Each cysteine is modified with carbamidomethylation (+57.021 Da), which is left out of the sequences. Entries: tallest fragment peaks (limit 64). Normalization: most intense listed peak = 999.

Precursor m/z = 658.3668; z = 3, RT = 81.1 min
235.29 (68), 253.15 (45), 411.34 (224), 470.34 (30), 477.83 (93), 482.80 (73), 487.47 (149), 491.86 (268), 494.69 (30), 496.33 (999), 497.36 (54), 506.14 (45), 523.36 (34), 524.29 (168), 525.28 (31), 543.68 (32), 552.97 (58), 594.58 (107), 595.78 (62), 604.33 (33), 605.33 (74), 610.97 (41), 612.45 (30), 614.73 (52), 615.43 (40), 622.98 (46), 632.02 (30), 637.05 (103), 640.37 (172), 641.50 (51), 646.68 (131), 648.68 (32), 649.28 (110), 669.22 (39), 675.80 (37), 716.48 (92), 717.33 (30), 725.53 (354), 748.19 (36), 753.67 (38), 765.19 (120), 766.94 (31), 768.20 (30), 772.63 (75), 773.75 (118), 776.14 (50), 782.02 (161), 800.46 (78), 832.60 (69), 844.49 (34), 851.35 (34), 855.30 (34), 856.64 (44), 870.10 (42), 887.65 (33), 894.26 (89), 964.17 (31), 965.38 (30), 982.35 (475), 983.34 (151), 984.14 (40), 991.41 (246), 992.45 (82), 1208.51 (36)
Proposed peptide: FLLHQETLPEQLLTER(+6.02)
Match confidence: near certain, 99%
Chemical formula: C83[13C]6H143N23O27
Precursor error: +3.1 ppm
Intensity explained: 64%
Backbone bonds with an ion: 8 of 15
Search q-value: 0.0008
From protein: Nuclear pore complex protein Nup133 (Nup133, Q8R0G9)
Precursor neutral mass: 1972.079 Da
Order taken from the database: F1-L3, H4-E6, T7-L8, T14-R16
Interpreted peaks: y3 = 411.34, y8-H2O++ or y8-NH3++ = 487.47, b8++ = 491.86, y8++ = 496.33, y4-H2O = 506.14, y4 = 524.29, y4 isotope = 525.28, y10-H2O++ or y10-NH3++ = 594.58, y5 = 637.05, b12-H2O++ = 716.48, b12++ = 725.53, y6 = 765.19, b6 = 768.20, b13++ = 782.02, y13++ = 800.46, b7-H2O = 851.35, y7 = 894.26, b8 = 982.35, b8 isotope = 983.34, y8 = 991.41, y8 isotope = 992.45, b10 = 1208.51

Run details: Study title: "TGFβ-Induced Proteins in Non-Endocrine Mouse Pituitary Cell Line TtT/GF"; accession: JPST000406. Taxon: Mus musculus. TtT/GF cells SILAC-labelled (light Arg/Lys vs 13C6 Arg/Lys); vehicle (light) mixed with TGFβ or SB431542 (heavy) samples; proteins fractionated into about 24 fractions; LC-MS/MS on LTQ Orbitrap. Experimental condition: strain: TtT/GF; material: cultured cells; silac mix: vehicle (light) and SB431542 TGFβ receptor I inhibitor (heavy); fraction: fraction 5. The proteins were cleaved with trypsin. Measured on LTQ Orbitrap. Fragment masses are of low resolution, good to about 0.5 m/z.